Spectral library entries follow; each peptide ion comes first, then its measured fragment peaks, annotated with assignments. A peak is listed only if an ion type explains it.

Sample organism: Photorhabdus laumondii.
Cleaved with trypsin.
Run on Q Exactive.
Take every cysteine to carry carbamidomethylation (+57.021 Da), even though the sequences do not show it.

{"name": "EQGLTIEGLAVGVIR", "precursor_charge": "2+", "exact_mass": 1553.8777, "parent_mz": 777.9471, "mz": [143.118, 171.113, 175.119, 187.144, 197.128, 215.139, 240.098, 241.082, 243.133, 254.150, 258.108, 272.160, 288.203, 297.120, 315.130, 387.271, 400.220, 410.204, 428.215, 444.293, 511.252, 529.262, 543.363, 614.401, 624.336, 727.483, 784.504, 895.538, 913.547, 1026.631, 1109.672, 1127.679, 1240.771, 1297.786], "i": [70, 51, 167, 81, 59, 96, 310, 63, 50, 131, 163, 85, 89, 485, 249, 43, 92, 112, 74, 260, 269, 64, 146, 263, 58, 98, 753, 44, 999, 578, 38, 893, 83, 360], "assignment": ["int GL-28", "int GL", "y(1)", "int LT-28", "int LT-18", "int LT", "b(2)-18", "b(2)-17", "int IE", "int GLT-18", "b(2)", "int GLT", "y(2)", "b(3)-18", "b(3)", "y(3)", "a(4)", "b(4)-18", "b(4)", "y(4)", "b(5)-18", "b(5)", "y(5)", "y(6)", "b(6)-18", "y(7)", "y(8)", "y(9)-18", "y(9)", "y(10)", "y(11)-18", "y(11)", "y(12)", "y(13)"]}
Match probability: 0.99

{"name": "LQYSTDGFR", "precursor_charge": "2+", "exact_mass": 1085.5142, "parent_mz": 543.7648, "mz": [84.045, 86.097, 101.072, 120.081, 136.076, 158.093, 175.119, 214.155, 225.124, 242.150, 379.209, 478.218, 494.237, 595.284, 596.280, 682.316, 827.367, 828.351, 845.380, 956.413], "i": [25, 999, 26, 81, 66, 14, 81, 28, 126, 300, 197, 83, 32, 48, 14, 159, 25, 17, 499, 62], "assignment": ["immonium Q-17", "immonium L/I", "immonium Q", "immonium F", "immonium Y", "y(1)-17", "y(1)", "a(2)", "b(2)-17", "b(2)", "y(3)", "y(8)-18^2", "y(4)", "y(5)", "y(5)+i", "y(6)", "y(7)-18", "y(7)-17", "y(7)", "y(8)-17"]}
Match probability: 0.99

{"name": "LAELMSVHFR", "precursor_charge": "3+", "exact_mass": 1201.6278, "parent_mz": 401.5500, "mz": [84.045, 86.097, 102.056, 104.053, 110.072, 157.134, 173.092, 175.119, 185.129, 191.085, 201.070, 201.087, 215.139, 217.137, 219.080, 225.124, 230.127, 243.134, 245.133, 279.663, 314.172, 322.187, 323.176, 379.693, 388.698, 442.223, 445.241, 459.247, 500.755, 509.762, 545.282, 628.326, 759.364, 776.388, 889.471], "i": [17, 999, 56, 100, 33, 277, 110, 64, 126, 13, 13, 195, 175, 52, 15, 16, 42, 74, 16, 12, 97, 87, 55, 14, 63, 18, 59, 158, 71, 18, 18, 14, 14, 283, 102], "assignment": ["immonium E-18", "immonium L/I", "immonium E", "immonium M", "immonium H", "a(2)", "int AE-28", "y(1)", "b(2)", "int MS-28", "int MS-18", "int AE", "int EL-28", "int LM-28", "int MS", "int EL-18", "y(3)^2", "int EL", "int LM", "y(4)^2", "b(3)", "y(2)", "y(5)^2", "y(6)-18^2", "y(6)^2", "y(3)-17", "y(7)^2", "y(3)", "y(8)-18^2", "y(8)^2", "y(9)^2", "y(5)-17", "y(6)-17", "y(6)", "y(7)"]}
Match probability: 0.99

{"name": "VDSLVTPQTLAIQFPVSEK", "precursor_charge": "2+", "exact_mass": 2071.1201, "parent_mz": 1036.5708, "mz": [147.113, 173.129, 183.113, 201.124, 203.066, 213.160, 215.103, 226.119, 282.181, 284.124, 296.196, 298.140, 300.192, 302.135, 309.156, 314.208, 316.151, 327.167, 363.188, 387.224, 397.208, 413.205, 415.219, 428.214, 440.255, 486.294, 496.277, 511.289, 514.288, 541.300, 559.309, 587.340, 597.324, 615.335, 624.373, 688.365, 706.377, 720.397, 720.899, 729.405, 779.927, 816.426, 817.412, 834.437, 947.520, 1000.549, 1018.558, 1131.642, 1232.689, 1343.725, 1360.750, 1439.789, 1440.789, 1457.802, 1540.839, 1541.833, 1558.851, 1657.922], "i": [35, 69, 23, 195, 29, 37, 94, 103, 44, 198, 21, 131, 92, 304, 43, 25, 206, 88, 137, 149, 285, 25, 448, 25, 42, 77, 46, 80, 129, 51, 483, 29, 130, 115, 73, 27, 271, 26, 45, 164, 77, 38, 93, 219, 182, 57, 256, 112, 140, 20, 48, 37, 47, 999, 23, 24, 421, 85], "assignment": ["y(1)", "int SL-28", "int SL-18", "int SL", "int DS", "int LV", "b(2)", "int PQ", "int SLV-18", "b(3)-18", "int LVT-18", "int DSL-18", "int SLV", "b(3)", "int TPQ-18", "int LVT", "int DSL", "int TPQ", "y(3)", "a(4)", "b(4)-18", "int PVSE", "b(4)", "int TPQT", "int PQTL", "a(5)", "b(5)-18", "int PQTLA", "b(5)", "y(5)-18", "y(5)", "a(6)", "b(6)-18", "b(6)", "int PQTLAI", "y(6)-18", "y(6)", "y(13)-18^2", "y(13)-18^2+i", "y(13)^2", "y(14)^2", "y(7)-18", "y(7)-17", "y(7)", "y(8)", "y(9)-18", "y(9)", "y(10)", "y(11)", "y(12)-17", "y(12)", "y(13)-18", "y(13)-18+i", "y(13)", "y(14)-18", "y(14)-17", "y(14)", "y(15)"]}
Match probability: 0.99

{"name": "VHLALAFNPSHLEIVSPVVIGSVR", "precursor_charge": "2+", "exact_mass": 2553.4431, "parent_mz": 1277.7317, "mz": [175.119, 237.135, 251.150, 322.187, 350.219, 393.261, 418.241, 421.255, 435.273, 506.344, 531.326, 534.341, 577.384, 605.377, 630.391, 724.451, 725.464, 752.445, 826.515, 838.498, 844.991, 849.466, 866.489, 902.008, 913.547, 963.543, 975.536, 1011.062, 1012.615, 1032.571, 1050.571, 1051.590, 1067.607, 1103.122, 1125.702, 1159.664, 1169.623, 1187.631, 1254.744, 1272.727, 1300.718, 1367.828, 1429.760, 1504.886, 1542.846, 1591.920, 1641.914, 1670.948, 1671.974, 1688.973, 1711.919, 1728.944, 1785.978, 1803.012, 1950.094, 2021.134, 2024.130, 2134.219, 2137.234, 2205.227, 2206.257], "i": [141, 243, 34, 33, 321, 27, 196, 373, 45, 69, 106, 364, 64, 530, 77, 72, 23, 374, 271, 80, 51, 36, 552, 30, 383, 38, 40, 62, 216, 24, 48, 25, 85, 149, 180, 214, 34, 113, 277, 28, 124, 265, 120, 170, 126, 96, 176, 26, 33, 999, 44, 71, 43, 387, 301, 255, 42, 90, 45, 48, 63], "assignment": ["y(1)", "b(2)", "int HL", "int HLA", "b(3)", "a(4)", "y(4)", "b(4)", "int HLAL", "a(5)", "y(5)", "b(5)", "a(6)", "b(6)", "y(6)", "a(7)", "a(7)+i", "b(7)", "y(8)", "a(8)", "y(16)^2", "b(8)-17", "b(8)", "y(17)^2", "y(9)", "b(9)", "y(18)^2", "y(19)^2", "y(10)", "b(10)-18", "b(10)", "b(10)+i", "y(20)^2", "y(21)^2", "y(11)", "y(22)^2", "b(11)-18", "b(11)", "y(12)", "a(12)", "b(12)", "y(13)", "b(13)", "y(14)", "b(14)", "y(15)", "b(15)", "y(16)-18", "y(16)-18+i", "y(16)", "b(16)-17", "b(16)", "y(17)-17", "y(17)", "y(18)", "y(19)", "b(19)", "y(20)", "b(20)", "y(21)", "y(21)+i"]}
Match probability: 0.99

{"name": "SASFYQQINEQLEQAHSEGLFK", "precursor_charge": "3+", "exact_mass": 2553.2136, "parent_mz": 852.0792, "mz": [207.113, 214.155, 228.098, 228.132, 235.108, 242.150, 244.093, 246.109, 257.124, 283.144, 292.129, 294.181, 311.139, 365.184, 370.209, 372.152, 375.166, 380.160, 393.176, 398.169, 420.188, 439.195, 464.287, 485.237, 526.229, 528.246, 538.230, 556.240, 573.279, 593.330, 629.825, 680.361, 684.298, 685.347, 693.854, 749.367, 758.376, 799.403, 806.884, 812.363, 815.398, 815.898, 817.420, 863.428, 871.940, 888.457, 926.961, 927.458, 935.969, 990.993, 991.489, 999.485, 999.998, 1000.496, 1016.515, 1073.020, 1081.531, 1082.032, 1145.560, 1155.059, 1155.556, 1258.645, 1369.673, 1386.698, 1515.752, 1516.733, 1612.750, 1629.790, 1742.879], "i": [668, 170, 710, 92, 364, 117, 181, 906, 295, 294, 568, 492, 143, 251, 91, 211, 821, 143, 202, 153, 342, 118, 366, 190, 104, 211, 185, 168, 118, 183, 93, 611, 92, 177, 116, 137, 249, 89, 149, 129, 855, 956, 658, 132, 677, 609, 246, 716, 485, 361, 999, 212, 335, 493, 464, 186, 467, 680, 740, 90, 172, 617, 159, 279, 219, 191, 93, 466, 188], "assignment": ["int SF-28", "int QI-28", "b(3)-18", "int IN", "int SF", "int QI", "int NE", "b(3)", "int QQ", "int FY-28", "int YQ", "y(2)", "int FY", "a(4)", "int QQI", "int NEQ", "b(4)-18", "int SFY-18", "b(4)", "int SFY", "int YQQ", "int FYQ", "y(4)", "int QINE", "int SFYQ", "a(5)", "b(5)-18", "b(5)", "y(10)^2", "y(5)", "y(11)^2", "y(6)", "b(6)", "y(12)-17^2", "y(12)^2", "y(13)-18^2", "y(13)^2", "y(7)-18", "y(14)-17^2", "b(7)", "y(14)^2", "y(14)^2+i", "y(7)", "y(15)-17^2", "y(15)^2", "y(8)", "y(16)-18^2", "y(16)-17^2", "y(16)^2", "y(17)-18^2", "y(17)-17^2", "y(9)-17", "y(17)^2", "y(17)^2+i", "y(9)", "y(18)-17^2", "y(18)^2", "y(18)^2+i", "y(10)", "y(19)^2", "y(19)^2+i", "y(11)", "y(12)-17", "y(12)", "y(13)", "y(13)+i", "y(14)-17", "y(14)", "y(15)"]}
Match probability: 0.99